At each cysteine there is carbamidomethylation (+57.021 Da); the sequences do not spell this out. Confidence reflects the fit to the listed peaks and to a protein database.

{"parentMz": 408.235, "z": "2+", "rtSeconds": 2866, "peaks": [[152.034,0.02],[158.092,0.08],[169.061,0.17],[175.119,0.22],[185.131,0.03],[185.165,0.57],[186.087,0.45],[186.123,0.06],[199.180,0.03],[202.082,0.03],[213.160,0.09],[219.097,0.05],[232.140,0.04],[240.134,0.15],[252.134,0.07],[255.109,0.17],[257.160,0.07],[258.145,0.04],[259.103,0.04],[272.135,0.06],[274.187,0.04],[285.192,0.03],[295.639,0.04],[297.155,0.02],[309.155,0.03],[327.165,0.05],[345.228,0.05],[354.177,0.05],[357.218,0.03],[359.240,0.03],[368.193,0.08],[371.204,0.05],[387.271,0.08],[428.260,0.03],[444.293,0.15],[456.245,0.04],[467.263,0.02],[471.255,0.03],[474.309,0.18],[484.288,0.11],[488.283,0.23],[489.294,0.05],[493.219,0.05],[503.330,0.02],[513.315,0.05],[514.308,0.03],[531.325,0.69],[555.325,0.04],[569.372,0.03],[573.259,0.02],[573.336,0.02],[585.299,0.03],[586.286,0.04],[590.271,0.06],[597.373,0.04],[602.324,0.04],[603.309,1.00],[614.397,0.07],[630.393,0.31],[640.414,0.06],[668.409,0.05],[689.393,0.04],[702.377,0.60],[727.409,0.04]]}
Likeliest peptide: LVDRLAE (confidence 99%)
Modified residues: none | Chemical formula: C35H62N10O12 | Calculated monoisotopic mass: 814.4549 Da | Bond coverage: 6 of 6 | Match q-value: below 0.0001 | Protein: Probable cytosol aminopeptidase (pepA, Q5LQN5) | Protein positions: 487-493 | Taxon: Ruegeria pomeroyi | Measured neutral mass: 814.455 Da | Order taken from the database: none
Fragment annotation: 185.17 = a2 | 213.16 = b2 | 219.10 = y2 | 371.20 = VDR internal | 467.26 = b4-NH3 | 471.26 = y4-NH3 | 484.29 = b4 | 488.28 = y4 | 569.37 = a5 | 585.30 = y5-H2O | 586.29 = y5-NH3 | 597.37 = b5 | 603.31 = y5 | 640.41 = a6 | 668.41 = b6 | 702.38 = y6

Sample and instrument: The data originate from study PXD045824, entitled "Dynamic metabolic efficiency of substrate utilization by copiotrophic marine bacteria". The study covers Alteromonas macleodii and Ruegeria pomeroyi DSS-3. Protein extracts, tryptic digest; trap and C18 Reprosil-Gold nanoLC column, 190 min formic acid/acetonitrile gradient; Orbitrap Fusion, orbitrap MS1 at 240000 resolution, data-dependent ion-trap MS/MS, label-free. Conditions of this sample: strain: DSS-3; material: cells; medium: glucose + acetate. Cleavage enzyme: trypsin. Recorded on Orbitrap Fusion.